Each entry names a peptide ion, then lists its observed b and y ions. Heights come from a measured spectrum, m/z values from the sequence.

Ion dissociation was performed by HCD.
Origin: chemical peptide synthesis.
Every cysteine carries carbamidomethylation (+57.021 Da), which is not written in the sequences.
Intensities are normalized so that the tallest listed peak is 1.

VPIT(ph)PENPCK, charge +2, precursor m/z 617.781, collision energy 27
m/z=147.11; intensity=0.12; assignment=y1
m/z=197.13; intensity=0.09; assignment=b2
m/z=307.14; intensity=0.03; assignment=y2
m/z=310.21; intensity=0.04; assignment=b3
m/z=404.20; intensity=0.15; assignment=y3
m/z=491.23; intensity=0.05; assignment=b4
m/z=518.24; intensity=0.06; assignment=y4
m/z=568.25; intensity=1.00; assignment=y9++
m/z=717.32; intensity=0.03; assignment=b6
m/z=744.33; intensity=0.33; assignment=y6
m/z=831.36; intensity=0.08; assignment=b7
m/z=925.35; intensity=0.04; assignment=y7
m/z=1038.43; intensity=0.07; assignment=y8
m/z=1088.45; intensity=0.03; assignment=b9
m/z=1135.49; intensity=0.06; assignment=y9

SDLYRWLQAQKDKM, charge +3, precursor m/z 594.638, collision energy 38
m/z=150.06; intensity=0.90; assignment=y1
m/z=203.07; intensity=1.00; assignment=b2
m/z=278.15; intensity=0.66; assignment=y2
m/z=316.15; intensity=0.37; assignment=b3
m/z=393.18; intensity=0.41; assignment=y3
m/z=521.28; intensity=0.68; assignment=y4
m/z=635.31; intensity=0.99; assignment=b5
m/z=652.35; intensity=0.22; assignment=y10++
m/z=720.37; intensity=0.79; assignment=y6
m/z=733.88; intensity=0.59; assignment=y11++
m/z=752.88; intensity=0.21; assignment=b12++
m/z=790.42; intensity=0.39; assignment=y12++
m/z=821.39; intensity=0.55; assignment=b6
m/z=847.94; intensity=0.24; assignment=y13++
m/z=848.43; intensity=0.29; assignment=y7
m/z=934.48; intensity=0.69; assignment=b7
m/z=961.51; intensity=0.20; assignment=y8
m/z=1062.54; intensity=0.30; assignment=b8

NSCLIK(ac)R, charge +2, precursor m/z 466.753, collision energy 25
m/z=175.12; intensity=0.20; assignment=y1
m/z=202.08; intensity=0.38; assignment=b2
m/z=286.20; intensity=0.02; assignment=y4++
m/z=345.22; intensity=0.36; assignment=y2
m/z=362.11; intensity=0.22; assignment=b3
m/z=366.22; intensity=0.31; assignment=y5++
m/z=409.73; intensity=0.27; assignment=y6++
m/z=458.31; intensity=0.78; assignment=y3
m/z=475.20; intensity=0.07; assignment=b4
m/z=571.39; intensity=0.81; assignment=y4
m/z=588.28; intensity=0.05; assignment=b5
m/z=731.42; intensity=1.00; assignment=y5
m/z=818.46; intensity=0.18; assignment=y6

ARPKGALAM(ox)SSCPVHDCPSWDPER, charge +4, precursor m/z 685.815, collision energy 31
m/z=175.12; intensity=0.22; assignment=y1
m/z=228.15; intensity=0.10; assignment=b2
m/z=291.18; intensity=0.03; assignment=b6++
m/z=347.72; intensity=0.07; assignment=b7++
m/z=383.24; intensity=0.06; assignment=b8++
m/z=401.21; intensity=1.00; assignment=y3
m/z=443.71; intensity=0.05; assignment=y7++
m/z=453.29; intensity=0.05; assignment=b4
m/z=456.76; intensity=0.03; assignment=b9++
m/z=500.27; intensity=0.04; assignment=b10++
m/z=510.31; intensity=0.04; assignment=b5
m/z=516.24; intensity=0.09; assignment=y4
m/z=543.79; intensity=0.03; assignment=b11++
m/z=565.61; intensity=0.07; assignment=b16+++
m/z=581.35; intensity=0.13; assignment=b6
m/z=618.95; intensity=0.09; assignment=b17+++
m/z=623.81; intensity=0.08; assignment=b12++
m/z=649.76; intensity=0.14; assignment=y10++
m/z=659.26; intensity=0.03; assignment=y16+++
m/z=680.31; intensity=0.07; assignment=b19+++
m/z=694.44; intensity=0.10; assignment=b7
m/z=702.32; intensity=0.09; assignment=y5
m/z=747.83; intensity=0.18; assignment=y12++
m/z=765.47; intensity=0.10; assignment=b8
m/z=789.35; intensity=0.08; assignment=y6
m/z=827.84; intensity=0.08; assignment=y13++
m/z=838.37; intensity=0.02; assignment=y22+++
m/z=847.91; intensity=0.03; assignment=b16++
m/z=871.36; intensity=0.11; assignment=y14++
m/z=886.41; intensity=0.23; assignment=y7
m/z=890.41; intensity=0.04; assignment=y23+++
m/z=912.51; intensity=0.04; assignment=b9
m/z=914.87; intensity=0.21; assignment=y15++
m/z=927.92; intensity=0.04; assignment=b17++
m/z=988.39; intensity=0.07; assignment=y16++
m/z=1019.97; intensity=0.03; assignment=b19++
m/z=1023.91; intensity=0.06; assignment=y17++
m/z=1046.44; intensity=0.12; assignment=y8
m/z=1080.45; intensity=0.03; assignment=y18++
m/z=1161.46; intensity=0.13; assignment=y9
m/z=1298.52; intensity=0.07; assignment=y10
m/z=1494.64; intensity=0.03; assignment=y12

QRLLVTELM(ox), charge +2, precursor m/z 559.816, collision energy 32
m/z=166.05; intensity=0.93; assignment=y1
m/z=279.14; intensity=0.48; assignment=y2
m/z=285.17; intensity=0.03; assignment=b2
m/z=356.23; intensity=0.02; assignment=b6++
m/z=398.25; intensity=0.03; assignment=b3
m/z=408.18; intensity=0.01; assignment=y3
m/z=420.75; intensity=0.02; assignment=b7++
m/z=509.23; intensity=0.05; assignment=y4
m/z=511.34; intensity=0.13; assignment=b4
m/z=608.30; intensity=0.01; assignment=y5
m/z=610.40; intensity=0.33; assignment=b5
m/z=711.45; intensity=0.15; assignment=b6
m/z=840.49; intensity=1.00; assignment=b7
m/z=953.58; intensity=0.47; assignment=b8

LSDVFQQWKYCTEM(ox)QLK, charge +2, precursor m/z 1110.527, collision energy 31
m/z=147.11; intensity=0.08; assignment=y1
m/z=260.20; intensity=0.39; assignment=y2
m/z=316.15; intensity=1.00; assignment=b3
m/z=388.26; intensity=0.08; assignment=y3
m/z=415.22; intensity=0.53; assignment=b4
m/z=535.29; intensity=0.17; assignment=y4
m/z=562.29; intensity=0.31; assignment=b5
m/z=664.33; intensity=0.11; assignment=y5
m/z=818.40; intensity=0.39; assignment=b7
m/z=903.42; intensity=0.14; assignment=y13++
m/z=925.41; intensity=0.44; assignment=y7
m/z=1004.48; intensity=0.28; assignment=b8
m/z=1088.48; intensity=0.67; assignment=y8
m/z=1216.57; intensity=0.53; assignment=y9
m/z=1402.65; intensity=0.31; assignment=y10
m/z=1530.71; intensity=0.11; assignment=y11

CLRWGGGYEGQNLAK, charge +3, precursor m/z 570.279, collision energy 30
m/z=147.11; intensity=0.22; assignment=y1
m/z=218.15; intensity=0.19; assignment=y2
m/z=274.12; intensity=0.04; assignment=b2
m/z=315.68; intensity=0.01; assignment=y6++
m/z=331.23; intensity=0.08; assignment=y3
m/z=337.17; intensity=0.01; assignment=b5++
m/z=365.68; intensity=0.05; assignment=b6++
m/z=394.19; intensity=0.14; assignment=b7++
m/z=430.22; intensity=0.14; assignment=b3
m/z=445.28; intensity=0.13; assignment=y4
m/z=475.72; intensity=0.07; assignment=b8++
m/z=540.24; intensity=0.07; assignment=b9++
m/z=573.34; intensity=0.08; assignment=y5
m/z=616.30; intensity=0.04; assignment=b4
m/z=630.36; intensity=0.97; assignment=y6
m/z=632.78; intensity=0.02; assignment=b11++
m/z=673.32; intensity=0.10; assignment=b5
m/z=689.80; intensity=0.03; assignment=b12++
m/z=718.36; intensity=0.23; assignment=y13++
m/z=730.35; intensity=0.22; assignment=b6
m/z=746.34; intensity=0.04; assignment=b13++
m/z=759.40; intensity=0.79; assignment=y7
m/z=774.90; intensity=0.06; assignment=y14++
m/z=787.37; intensity=1.00; assignment=b7
m/z=950.43; intensity=0.37; assignment=b8
m/z=979.48; intensity=0.02; assignment=y9
m/z=1036.51; intensity=0.02; assignment=y10
m/z=1079.47; intensity=0.05; assignment=b9
m/z=1264.55; intensity=0.01; assignment=b11

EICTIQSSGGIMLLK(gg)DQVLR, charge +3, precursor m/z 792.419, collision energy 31
m/z=175.12; intensity=0.26; assignment=y1
m/z=243.13; intensity=0.23; assignment=b2
m/z=288.20; intensity=0.24; assignment=y2
m/z=387.27; intensity=0.12; assignment=y3
m/z=403.16; intensity=0.20; assignment=b3
m/z=436.75; intensity=0.13; assignment=y6++
m/z=493.29; intensity=0.17; assignment=y7++
m/z=504.21; intensity=0.14; assignment=b4
m/z=515.33; intensity=0.30; assignment=y4
m/z=549.84; intensity=0.14; assignment=y8++
m/z=615.36; intensity=0.18; assignment=y9++
m/z=617.30; intensity=0.06; assignment=b5
m/z=630.36; intensity=0.64; assignment=y5
m/z=671.90; intensity=0.05; assignment=y10++
m/z=700.41; intensity=0.04; assignment=y11++
m/z=728.92; intensity=0.10; assignment=y12++
m/z=745.35; intensity=0.02; assignment=b6
m/z=772.43; intensity=0.22; assignment=y13++
m/z=815.95; intensity=0.42; assignment=y14++
m/z=832.39; intensity=0.02; assignment=b7
m/z=872.49; intensity=1.00; assignment=y6
m/z=879.98; intensity=0.52; assignment=y15++
m/z=936.52; intensity=0.27; assignment=y16++
m/z=985.58; intensity=0.76; assignment=y7
m/z=987.05; intensity=0.14; assignment=y17++
m/z=1033.46; intensity=0.03; assignment=b10
m/z=1067.06; intensity=0.19; assignment=y18++
m/z=1098.66; intensity=0.55; assignment=y8
m/z=1146.55; intensity=0.03; assignment=b11
m/z=1229.70; intensity=0.58; assignment=y9
m/z=1342.79; intensity=0.05; assignment=y10
m/z=1399.81; intensity=0.07; assignment=y11
m/z=1456.83; intensity=0.12; assignment=y12
m/z=1543.86; intensity=0.08; assignment=y13
m/z=1630.89; intensity=0.11; assignment=y14
m/z=1758.95; intensity=0.03; assignment=y15

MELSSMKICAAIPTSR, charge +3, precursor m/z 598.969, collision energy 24
m/z=175.12; intensity=0.01; assignment=y1
m/z=230.63; intensity=0.10; assignment=y4++
m/z=261.09; intensity=0.50; assignment=b2
m/z=287.17; intensity=0.02; assignment=y5++
m/z=374.17; intensity=0.09; assignment=b3
m/z=438.22; intensity=0.02; assignment=y8++
m/z=460.25; intensity=0.58; assignment=y4
m/z=540.75; intensity=0.01; assignment=b9++
m/z=558.81; intensity=0.03; assignment=y10++
m/z=573.34; intensity=0.08; assignment=y5
m/z=576.27; intensity=0.05; assignment=b10++
m/z=611.79; intensity=0.11; assignment=b11++
m/z=624.33; intensity=0.07; assignment=y11++
m/z=644.37; intensity=0.07; assignment=y6
m/z=667.85; intensity=0.16; assignment=y12++
m/z=679.28; intensity=0.01; assignment=b6
m/z=711.37; intensity=0.61; assignment=y13++
m/z=715.41; intensity=0.06; assignment=y7
m/z=767.38; intensity=0.01; assignment=b14++
m/z=767.91; intensity=1.00; assignment=y14++
m/z=807.37; intensity=0.01; assignment=b7
m/z=832.43; intensity=0.25; assignment=y15++
m/z=875.44; intensity=0.07; assignment=y8
m/z=920.46; intensity=0.02; assignment=b8
m/z=988.52; intensity=0.03; assignment=y9
m/z=1222.56; intensity=0.09; assignment=b11
m/z=1335.65; intensity=0.01; assignment=b12

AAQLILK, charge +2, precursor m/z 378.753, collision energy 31
m/z=143.08; intensity=0.54; assignment=b2
m/z=147.11; intensity=0.72; assignment=y1
m/z=260.20; intensity=1.00; assignment=y2
m/z=373.28; intensity=0.34; assignment=y3
m/z=486.36; intensity=0.28; assignment=y4
m/z=614.42; intensity=0.32; assignment=y5
m/z=685.46; intensity=0.33; assignment=y6

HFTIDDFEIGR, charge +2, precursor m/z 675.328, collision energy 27
m/z=175.12; intensity=0.02; assignment=y1
m/z=232.14; intensity=0.02; assignment=y2
m/z=285.13; intensity=0.75; assignment=b2
m/z=345.22; intensity=0.06; assignment=y3
m/z=386.18; intensity=0.08; assignment=b3
m/z=474.27; intensity=0.02; assignment=y4
m/z=499.27; intensity=0.03; assignment=b4
m/z=606.80; intensity=0.02; assignment=y10++
m/z=614.29; intensity=0.05; assignment=b5
m/z=621.34; intensity=0.15; assignment=y5
m/z=729.32; intensity=0.06; assignment=b6
m/z=736.36; intensity=0.11; assignment=y6
m/z=851.39; intensity=0.16; assignment=y7
m/z=964.47; intensity=0.20; assignment=y8
m/z=1005.43; intensity=0.03; assignment=b8
m/z=1065.52; intensity=1.00; assignment=y9
m/z=1118.52; intensity=0.01; assignment=b9
m/z=1212.59; intensity=0.41; assignment=y10